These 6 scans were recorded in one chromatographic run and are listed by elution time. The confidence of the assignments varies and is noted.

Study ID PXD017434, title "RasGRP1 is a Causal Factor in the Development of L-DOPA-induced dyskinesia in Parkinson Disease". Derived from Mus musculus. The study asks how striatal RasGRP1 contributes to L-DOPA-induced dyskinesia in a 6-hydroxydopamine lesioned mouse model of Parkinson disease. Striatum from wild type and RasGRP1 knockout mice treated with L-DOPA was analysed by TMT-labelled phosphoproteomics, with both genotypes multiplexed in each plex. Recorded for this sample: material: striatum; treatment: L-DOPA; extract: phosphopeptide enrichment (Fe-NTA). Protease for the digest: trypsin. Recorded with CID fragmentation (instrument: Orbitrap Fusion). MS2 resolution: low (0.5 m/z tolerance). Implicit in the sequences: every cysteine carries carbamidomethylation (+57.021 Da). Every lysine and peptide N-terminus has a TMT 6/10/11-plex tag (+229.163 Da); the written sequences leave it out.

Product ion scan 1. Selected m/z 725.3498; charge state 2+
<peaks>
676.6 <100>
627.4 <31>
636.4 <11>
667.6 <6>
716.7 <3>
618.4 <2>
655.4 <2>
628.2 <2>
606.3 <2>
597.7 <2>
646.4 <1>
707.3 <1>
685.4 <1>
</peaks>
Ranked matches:
#1 RRSS[Phospho]AAS[Phospho]LGR: doubtful
#2 RRS[Phospho]SAAS[Phospho]LGR: doubtful
#3 RRS[Phospho]S[Phospho]AASLGR: doubtful
Neutral mass: 1448.685 Da
Ions assigned (best match):
<peaks>
676.6 <100> (prec-H3PO4 2+)
627.4 <31> (?)
636.4 <11> (y6-H2O)
667.6 <6> (?)
716.7 <3> (?)
618.4 <2> (?)
655.4 <2> (?)
628.2 <2> (?)
606.3 <2> (?)
597.7 <2> (?)
646.4 <1> (?)
707.3 <1> (?)
685.4 <1> (?)
</peaks>

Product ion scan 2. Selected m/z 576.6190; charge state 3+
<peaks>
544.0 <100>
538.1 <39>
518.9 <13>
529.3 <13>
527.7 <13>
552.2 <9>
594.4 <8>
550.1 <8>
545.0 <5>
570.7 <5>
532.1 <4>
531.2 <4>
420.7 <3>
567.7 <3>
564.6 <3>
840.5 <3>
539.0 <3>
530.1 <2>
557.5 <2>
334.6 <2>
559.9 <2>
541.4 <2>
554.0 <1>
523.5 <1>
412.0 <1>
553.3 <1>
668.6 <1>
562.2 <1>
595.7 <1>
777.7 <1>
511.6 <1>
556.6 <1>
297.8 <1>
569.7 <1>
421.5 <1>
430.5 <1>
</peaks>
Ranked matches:
#1 HGTS[Phospho]PVGDHGSLVR: fairly confident
#2 HGT[Phospho]SPVGDHGSLVR: doubtful
Neutral mass: 1726.835 Da
Ions assigned (best match):
<peaks>
544.0 <100> (prec-H3PO4 3+)
538.1 <39> (?)
518.9 <13> (y10 2+ or b13 3+)
529.3 <13> (?)
527.7 <13> (?)
552.2 <9> (?)
594.4 <8> (b4-H3PO4)
550.1 <8> (b9-H3PO4 2+)
545.0 <5> (?)
570.7 <5> (prec-H2O 3+)
532.1 <4> (?)
531.2 <4> (?)
420.7 <3> (y8 2+)
567.7 <3> (?)
564.6 <3> (?)
840.5 <3> (y8)
539.0 <3> (?)
530.1 <2> (?)
557.5 <2> (?)
334.6 <2> (?)
559.9 <2> (?)
541.4 <2> (?)
554.0 <1> (?)
523.5 <1> (?)
412.0 <1> (?)
553.3 <1> (?)
668.6 <1> (?)
562.2 <1> (?)
595.7 <1> (?)
777.7 <1> (?)
511.6 <1> (?)
556.6 <1> (?)
297.8 <1> (?)
569.7 <1> (?)
421.5 <1> (?)
430.5 <1> (?)
</peaks>

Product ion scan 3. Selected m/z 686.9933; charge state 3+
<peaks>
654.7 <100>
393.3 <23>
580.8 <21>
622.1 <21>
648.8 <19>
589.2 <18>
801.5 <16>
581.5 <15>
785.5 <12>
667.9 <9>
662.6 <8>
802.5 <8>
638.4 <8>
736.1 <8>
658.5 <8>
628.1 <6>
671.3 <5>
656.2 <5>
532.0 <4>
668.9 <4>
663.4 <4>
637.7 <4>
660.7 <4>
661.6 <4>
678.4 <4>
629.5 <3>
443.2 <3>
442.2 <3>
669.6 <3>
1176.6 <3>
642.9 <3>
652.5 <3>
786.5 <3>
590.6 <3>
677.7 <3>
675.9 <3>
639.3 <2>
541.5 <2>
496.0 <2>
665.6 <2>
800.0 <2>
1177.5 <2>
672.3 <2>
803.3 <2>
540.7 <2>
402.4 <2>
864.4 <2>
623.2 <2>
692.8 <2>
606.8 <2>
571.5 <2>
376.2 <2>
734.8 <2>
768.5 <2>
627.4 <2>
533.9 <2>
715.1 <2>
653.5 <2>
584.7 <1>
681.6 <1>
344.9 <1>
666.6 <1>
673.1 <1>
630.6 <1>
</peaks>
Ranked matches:
#1 KES[Phospho]PPT[Phospho]PDQGAASR: confident
Neutral mass: 2057.958 Da
Ions assigned:
<peaks>
654.7 <100> (prec-H3PO4 3+)
393.3 <23> (b3-H3PO4 2+)
580.8 <21> (b6-H3PO4 2+)
622.1 <21> (?)
648.8 <19> (?)
589.2 <18> (y6)
801.5 <16> (y8)
581.5 <15> (?)
785.5 <12> (b3-H3PO4)
667.9 <9> (?)
662.6 <8> (?)
802.5 <8> (y8 iso1)
638.4 <8> (?)
736.1 <8> (b8 2+)
658.5 <8> (?)
628.1 <6> (?)
671.3 <5> (?)
656.2 <5> (?)
532.0 <4> (?)
668.9 <4> (?)
663.4 <4> (?)
637.7 <4> (?)
660.7 <4> (?)
661.6 <4> (?)
678.4 <4> (b7 2+)
629.5 <3> (b7-H3PO4 2+)
443.2 <3> (?)
442.2 <3> (?)
669.6 <3> (?)
1176.6 <3> (y11)
642.9 <3> (?)
652.5 <3> (?)
786.5 <3> (b3-H3PO4 iso1)
590.6 <3> (?)
677.7 <3> (?)
675.9 <3> (?)
639.3 <2> (?)
541.5 <2> (?)
496.0 <2> (?)
665.6 <2> (?)
800.0 <2> (b9 2+)
1177.5 <2> (y11 iso1)
672.3 <2> (?)
803.3 <2> (?)
540.7 <2> (?)
402.4 <2> (?)
864.4 <2> (?)
623.2 <2> (?)
692.8 <2> (?)
606.8 <2> (?)
571.5 <2> (?)
376.2 <2> (?)
734.8 <2> (?)
768.5 <2> (?)
627.4 <2> (?)
533.9 <2> (?)
715.1 <2> (?)
653.5 <2> (?)
584.7 <1> (?)
681.6 <1> (?)
344.9 <1> (?)
666.6 <1> (?)
673.1 <1> (?)
630.6 <1> (?)
</peaks>

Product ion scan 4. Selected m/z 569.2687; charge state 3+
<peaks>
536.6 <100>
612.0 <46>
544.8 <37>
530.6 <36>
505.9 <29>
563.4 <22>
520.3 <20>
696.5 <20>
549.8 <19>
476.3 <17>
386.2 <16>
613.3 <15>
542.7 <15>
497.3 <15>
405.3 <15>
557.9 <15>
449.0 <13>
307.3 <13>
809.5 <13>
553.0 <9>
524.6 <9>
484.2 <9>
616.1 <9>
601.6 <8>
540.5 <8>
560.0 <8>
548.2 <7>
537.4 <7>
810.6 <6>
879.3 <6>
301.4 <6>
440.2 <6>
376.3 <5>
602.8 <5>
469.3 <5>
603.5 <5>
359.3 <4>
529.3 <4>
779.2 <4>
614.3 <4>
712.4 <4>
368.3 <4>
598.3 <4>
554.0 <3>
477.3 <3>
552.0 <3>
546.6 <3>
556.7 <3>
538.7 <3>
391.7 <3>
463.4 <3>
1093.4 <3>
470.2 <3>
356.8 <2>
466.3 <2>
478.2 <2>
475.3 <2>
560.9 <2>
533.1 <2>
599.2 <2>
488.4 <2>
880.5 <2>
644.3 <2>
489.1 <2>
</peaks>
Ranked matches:
#1 SS[Phospho]PDNSPVHGMLR: fairly confident
#2 S[Phospho]SPDNSPVHGMLR: doubtful
Neutral mass: 1704.784 Da
Ions assigned (best match):
<peaks>
536.6 <100> (prec-H3PO4 3+)
612.0 <46> (y11 2+)
544.8 <37> (?)
530.6 <36> (?)
505.9 <29> (y9 2+)
563.4 <22> (?)
520.3 <20> (?)
696.5 <20> (b4)
549.8 <19> (?)
476.3 <17> (y4)
386.2 <16> (b2-H3PO4)
613.3 <15> (y5)
542.7 <15> (?)
497.3 <15> (?)
405.3 <15> (y7 2+)
557.9 <15> (?)
449.0 <13> (y8 2+ or b7-H3PO4 2+)
307.3 <13> (y5 2+)
809.5 <13> (y7)
553.0 <9> (?)
524.6 <9> (?)
484.2 <9> (b2)
616.1 <9> (b9 2+)
601.6 <8> (?)
540.5 <8> (?)
560.0 <8> (?)
548.2 <7> (?)
537.4 <7> (?)
810.6 <6> (y7 iso1)
879.3 <6> (?)
301.4 <6> (?)
440.2 <6> (?)
376.3 <5> (?)
602.8 <5> (?)
469.3 <5> (?)
603.5 <5> (?)
359.3 <4> (?)
529.3 <4> (?)
779.2 <4> (?)
614.3 <4> (y5 iso1)
712.4 <4> (?)
368.3 <4> (?)
598.3 <4> (b4-H3PO4)
554.0 <3> (?)
477.3 <3> (y4 iso1)
552.0 <3> (?)
546.6 <3> (?)
556.7 <3> (?)
538.7 <3> (?)
391.7 <3> (?)
463.4 <3> (?)
1093.4 <3> (b8)
470.2 <3> (?)
356.8 <2> (?)
466.3 <2> (b2-H2O)
478.2 <2> (?)
475.3 <2> (?)
560.9 <2> (?)
533.1 <2> (?)
599.2 <2> (?)
488.4 <2> (?)
880.5 <2> (?)
644.3 <2> (?)
489.1 <2> (?)
</peaks>

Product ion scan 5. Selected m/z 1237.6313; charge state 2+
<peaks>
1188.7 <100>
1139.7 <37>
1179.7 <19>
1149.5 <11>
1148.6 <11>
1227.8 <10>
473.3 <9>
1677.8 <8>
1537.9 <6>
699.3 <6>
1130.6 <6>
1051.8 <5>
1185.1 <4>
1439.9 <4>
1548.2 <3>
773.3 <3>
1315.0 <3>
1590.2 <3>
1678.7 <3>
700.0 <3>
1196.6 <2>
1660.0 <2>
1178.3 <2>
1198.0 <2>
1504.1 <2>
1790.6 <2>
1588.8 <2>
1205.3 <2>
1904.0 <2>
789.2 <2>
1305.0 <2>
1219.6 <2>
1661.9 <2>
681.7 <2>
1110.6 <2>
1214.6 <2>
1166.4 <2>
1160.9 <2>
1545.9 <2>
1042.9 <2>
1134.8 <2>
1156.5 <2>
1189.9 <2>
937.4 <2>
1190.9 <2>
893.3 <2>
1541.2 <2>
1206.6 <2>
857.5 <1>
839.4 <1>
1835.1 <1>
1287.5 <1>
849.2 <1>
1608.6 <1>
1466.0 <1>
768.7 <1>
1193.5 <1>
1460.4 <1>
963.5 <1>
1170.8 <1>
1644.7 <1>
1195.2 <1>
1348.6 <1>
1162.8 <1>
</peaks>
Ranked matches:
#1 TASAVAGKT[Phospho]PDAS[Phospho]PEPK: tentative
#2 T[Phospho]ASAVAGKTPDAS[Phospho]PEPK: doubtful
#3 TAS[Phospho]AVAGKTPDAS[Phospho]PEPK: doubtful
Neutral mass: 2473.248 Da
Ions assigned (best match):
<peaks>
1188.7 <100> (prec-H3PO4 2+)
1139.7 <37> (?)
1179.7 <19> (?)
1149.5 <11> (y8)
1148.6 <11> (?)
1227.8 <10> (b9-H3PO4)
473.3 <9> (y2)
1677.8 <8> (b13-H3PO4)
1537.9 <6> (b11)
699.3 <6> (y4)
1130.6 <6> (?)
1051.8 <5> (?)
1185.1 <4> (?)
1439.9 <4> (b11-H3PO4)
1548.2 <3> (?)
773.3 <3> (?)
1315.0 <3> (?)
1590.2 <3> (?)
1678.7 <3> (b13-H3PO4 iso1)
700.0 <3> (?)
1196.6 <2> (?)
1660.0 <2> (?)
1178.3 <2> (?)
1198.0 <2> (?)
1504.1 <2> (?)
1790.6 <2> (?)
1588.8 <2> (?)
1205.3 <2> (?)
1904.0 <2> (b15-H3PO4)
789.2 <2> (?)
1305.0 <2> (?)
1219.6 <2> (?)
1661.9 <2> (?)
681.7 <2> (?)
1110.6 <2> (?)
1214.6 <2> (?)
1166.4 <2> (?)
1160.9 <2> (?)
1545.9 <2> (?)
1042.9 <2> (?)
1134.8 <2> (?)
1156.5 <2> (?)
1189.9 <2> (?)
937.4 <2> (?)
1190.9 <2> (?)
893.3 <2> (?)
1541.2 <2> (?)
1206.6 <2> (?)
857.5 <1> (?)
839.4 <1> (?)
1835.1 <1> (?)
1287.5 <1> (?)
849.2 <1> (?)
1608.6 <1> (?)
1466.0 <1> (?)
768.7 <1> (?)
1193.5 <1> (?)
1460.4 <1> (?)
963.5 <1> (?)
1170.8 <1> (?)
1644.7 <1> (?)
1195.2 <1> (?)
1348.6 <1> (?)
1162.8 <1> (?)
</peaks>

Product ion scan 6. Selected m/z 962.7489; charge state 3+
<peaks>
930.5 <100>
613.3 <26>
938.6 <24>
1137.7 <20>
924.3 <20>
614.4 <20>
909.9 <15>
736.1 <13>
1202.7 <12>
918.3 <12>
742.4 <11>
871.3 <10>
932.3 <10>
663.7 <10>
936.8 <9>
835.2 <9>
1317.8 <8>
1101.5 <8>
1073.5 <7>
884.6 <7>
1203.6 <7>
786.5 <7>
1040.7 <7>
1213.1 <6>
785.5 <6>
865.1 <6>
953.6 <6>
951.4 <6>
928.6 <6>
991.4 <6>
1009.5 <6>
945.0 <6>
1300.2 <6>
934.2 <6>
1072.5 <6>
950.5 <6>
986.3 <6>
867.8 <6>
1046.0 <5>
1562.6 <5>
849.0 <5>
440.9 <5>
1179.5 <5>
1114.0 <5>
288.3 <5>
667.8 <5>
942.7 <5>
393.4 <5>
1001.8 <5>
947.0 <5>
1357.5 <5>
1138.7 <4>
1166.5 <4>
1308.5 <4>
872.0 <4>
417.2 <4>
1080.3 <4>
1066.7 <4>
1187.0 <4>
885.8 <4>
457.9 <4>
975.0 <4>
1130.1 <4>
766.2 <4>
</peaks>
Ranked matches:
#1 YHHVNS[Phospho]YDEDDTTEEEPVEIR: fairly confident
#2 YHHVNSY[Phospho]DEDDTTEEEPVEIR: doubtful
Neutral mass: 2885.225 Da
Ions assigned (best match):
<peaks>
930.5 <100> (prec-H3PO4 3+)
613.3 <26> (y5)
938.6 <24> (?)
1137.7 <20> (b16 2+)
924.3 <20> (?)
614.4 <20> (?)
909.9 <15> (?)
736.1 <13> (b10-H3PO4 2+)
1202.7 <12> (y10)
918.3 <12> (?)
742.4 <11> (y6)
871.3 <10> (y7)
932.3 <10> (?)
663.7 <10> (b8 2+)
936.8 <9> (?)
835.2 <9> (?)
1317.8 <8> (y11)
1101.5 <8> (y9)
1073.5 <7> (?)
884.6 <7> (?)
1203.6 <7> (y10 iso1)
786.5 <7> (?)
1040.7 <7> (?)
1213.1 <6> (?)
785.5 <6> (?)
865.1 <6> (?)
953.6 <6> (?)
951.4 <6> (?)
928.6 <6> (?)
991.4 <6> (?)
1009.5 <6> (?)
945.0 <6> (?)
1300.2 <6> (b19 2+)
934.2 <6> (?)
1072.5 <6> (?)
950.5 <6> (?)
986.3 <6> (?)
867.8 <6> (?)
1046.0 <5> (?)
1562.6 <5> (?)
849.0 <5> (?)
440.9 <5> (b5 2+)
1179.5 <5> (?)
1114.0 <5> (?)
288.3 <5> (y2)
667.8 <5> (?)
942.7 <5> (?)
393.4 <5> (b1)
1001.8 <5> (?)
947.0 <5> (?)
1357.5 <5> (?)
1138.7 <4> (?)
1166.5 <4> (?)
1308.5 <4> (b8-NH3)
872.0 <4> (?)
417.2 <4> (y3)
1080.3 <4> (?)
1066.7 <4> (?)
1187.0 <4> (?)
885.8 <4> (?)
457.9 <4> (?)
975.0 <4> (?)
1130.1 <4> (y19-H3PO4 2+)
766.2 <4> (b4)
</peaks>